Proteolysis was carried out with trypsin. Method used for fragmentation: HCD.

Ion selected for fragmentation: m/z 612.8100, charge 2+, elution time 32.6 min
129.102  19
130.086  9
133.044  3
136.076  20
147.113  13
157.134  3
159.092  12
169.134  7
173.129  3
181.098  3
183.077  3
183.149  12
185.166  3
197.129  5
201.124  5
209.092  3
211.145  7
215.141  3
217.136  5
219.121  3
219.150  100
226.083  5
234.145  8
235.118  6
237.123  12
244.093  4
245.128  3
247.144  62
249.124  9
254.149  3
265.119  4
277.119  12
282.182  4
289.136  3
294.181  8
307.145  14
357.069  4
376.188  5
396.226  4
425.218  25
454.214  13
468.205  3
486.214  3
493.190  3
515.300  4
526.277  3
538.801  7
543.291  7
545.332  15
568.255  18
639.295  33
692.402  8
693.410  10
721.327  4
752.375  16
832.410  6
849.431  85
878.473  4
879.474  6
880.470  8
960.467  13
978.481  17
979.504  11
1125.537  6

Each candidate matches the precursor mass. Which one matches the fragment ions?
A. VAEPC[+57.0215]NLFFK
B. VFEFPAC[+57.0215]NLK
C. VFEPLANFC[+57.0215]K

Answer: C

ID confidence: 99%
Peaks accounted for: y1-H2O+ = 129.102; y1-NH3+ = 130.086; immonium C(cam) = 133.044; y1+ = 147.113; int(PL-CO) = 183.149; int(PL) = 211.145; a2+ = 219.150; b2+ = 247.144; int(FE-CO) = 249.124; int(FE) = 277.119; int(PLA) = 282.182; y2-H2O+ = 289.136; y2+ = 307.145; b3+ = 376.188; int(PLAN) = 396.226; y7++ = 425.218; y3+ = 454.214; int(ANFC[+57.0215]) = 493.190; int(PLANF) = 543.291; y4+ = 568.255; y5+ = 639.295; y6+ = 752.375; y7-NH3+ = 832.410; y7+ = 849.431; y8-H2O+ = 960.467; y8+ = 978.481; y9+ = 1125.537